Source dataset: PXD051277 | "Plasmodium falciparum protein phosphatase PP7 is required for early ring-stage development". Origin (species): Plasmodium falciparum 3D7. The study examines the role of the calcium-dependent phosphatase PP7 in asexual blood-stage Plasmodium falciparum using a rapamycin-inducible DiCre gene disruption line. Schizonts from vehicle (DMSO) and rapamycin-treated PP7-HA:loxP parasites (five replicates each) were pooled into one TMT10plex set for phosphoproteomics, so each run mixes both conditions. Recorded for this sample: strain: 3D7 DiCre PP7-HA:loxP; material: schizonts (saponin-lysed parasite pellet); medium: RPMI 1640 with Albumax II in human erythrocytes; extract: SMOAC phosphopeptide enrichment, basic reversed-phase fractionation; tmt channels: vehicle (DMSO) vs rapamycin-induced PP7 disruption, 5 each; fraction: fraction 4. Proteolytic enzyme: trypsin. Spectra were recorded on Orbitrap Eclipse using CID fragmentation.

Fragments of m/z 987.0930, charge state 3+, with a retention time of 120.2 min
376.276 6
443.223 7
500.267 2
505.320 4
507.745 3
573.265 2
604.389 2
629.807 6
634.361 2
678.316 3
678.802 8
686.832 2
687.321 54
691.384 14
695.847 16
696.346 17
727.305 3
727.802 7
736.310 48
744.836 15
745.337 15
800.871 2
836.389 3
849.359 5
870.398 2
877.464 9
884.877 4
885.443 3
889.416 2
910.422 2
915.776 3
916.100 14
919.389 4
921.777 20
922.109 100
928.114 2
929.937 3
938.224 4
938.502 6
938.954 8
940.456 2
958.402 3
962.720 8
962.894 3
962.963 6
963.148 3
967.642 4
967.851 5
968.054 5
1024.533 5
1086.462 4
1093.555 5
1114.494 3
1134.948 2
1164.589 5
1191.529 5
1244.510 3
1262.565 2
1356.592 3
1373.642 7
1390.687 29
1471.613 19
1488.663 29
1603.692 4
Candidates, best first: {"[+229.1629]-S[+79.9663]NSRNDEMLDPEAS[+79.9663]FWGEEK[+229.1629]": "low, 60%", "[+229.1629]-SNS[+79.9663]RNDEMLDPEAS[+79.9663]FWGEEK[+229.1629]": "very low, 35%"}
Localization is not certain.
Source protein: Apical membrane antigen 1 (PF3D7_1133400, Q7KQK5)
Protein's organism: Plasmodium falciparum
What each peak is, assuming the first: 376.276 -> y1; 443.223 -> b6-H3PO4++; 500.267 -> b3-H3PO4; 505.320 -> y2; 507.745 -> b7-H3PO4++; 573.265 -> b8-H3PO4++; 629.807 -> b9-H3PO4++; 634.361 -> y3; 678.802 -> b9++; 687.321 -> b10-H3PO4++; 691.384 -> y4; 695.847 -> y10-H3PO4++; 696.346 -> y10-H3PO4++ M+1; 727.305 -> b10-H2O++; 727.802 -> b10-NH3++; 736.310 -> b10++; 744.836 -> y10++; 745.337 -> y10++ M+1; 849.359 -> b12++; 877.464 -> y5; 884.877 -> b13++; 885.443 -> b6-H3PO4; 919.389 -> b14-H3PO4++; 1024.533 -> y6; 1093.555 -> y7-H3PO4; 1134.948 -> b16++; 1164.589 -> y8-H3PO4; 1191.529 -> y7; 1262.565 -> y8; 1356.592 -> b9; 1373.642 -> b10-H3PO4; 1390.687 -> y10-H3PO4; 1471.613 -> b10; 1488.663 -> y10; 1603.692 -> y11